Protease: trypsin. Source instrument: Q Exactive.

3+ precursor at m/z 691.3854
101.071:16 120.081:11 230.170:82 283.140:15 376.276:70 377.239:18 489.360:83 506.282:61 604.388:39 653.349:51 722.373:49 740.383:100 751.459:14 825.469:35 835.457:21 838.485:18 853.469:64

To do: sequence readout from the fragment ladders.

Neutral precursor mass: 2071.134 Da, from m/z 691.3854 at charge 3+.

The y-ion series, read from the C-terminus, with a start of 19.018 (water plus a proton):
y1 376.276: +357.258 = K(+229.16)
y2 489.360: +113.084 = L/I
y3 604.388: +115.028 = D
y4 751.459: +147.071 = F
y5 838.485: +87.026 = S
The gap from the last y ion to the whole peptide (MH+) is 1233.66, which corresponds to an open gap

The b-ion series, read from the N-terminus, with a start of 1.007 (one proton):
b1 377.239: +376.232 = F with the terminal +229.16
b2 506.282: +129.043 = E
b3 653.349: +147.067 = F
b4 740.383: +87.034 = S
b5 853.469: +113.086 = L/I

Between the cleavages of b 853.469 and y 838.485, by the precursor mass: 381.19 = an open gap

Partial sequence: [TMT6plex]-FEFSL{381.19}SFDLK[TMT6plex]. L = Leu or Ile.

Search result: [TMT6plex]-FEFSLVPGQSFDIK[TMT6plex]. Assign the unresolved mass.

VPGQ accounts for the 381.19 gap (calc. 381.201).
Its calculated mass is 2071.140 Da, and the precursor gives 2071.134.

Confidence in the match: 99%
Fragment annotation:
  101.071 Imm-Q
  120.081 Imm-F
  230.170 cleaved tag
  283.140 PGQ internal
  376.276 y(1)
  377.239 b(1)
  489.360 y(2)
  506.282 b(2)
  604.388 y(3)
  653.349 b(3)
  722.373 b(4)-H2O
  740.383 b(4)
  751.459 y(4)
  825.469 a(5)
  835.457 b(5)-H2O
  838.485 y(5)
  853.469 b(5)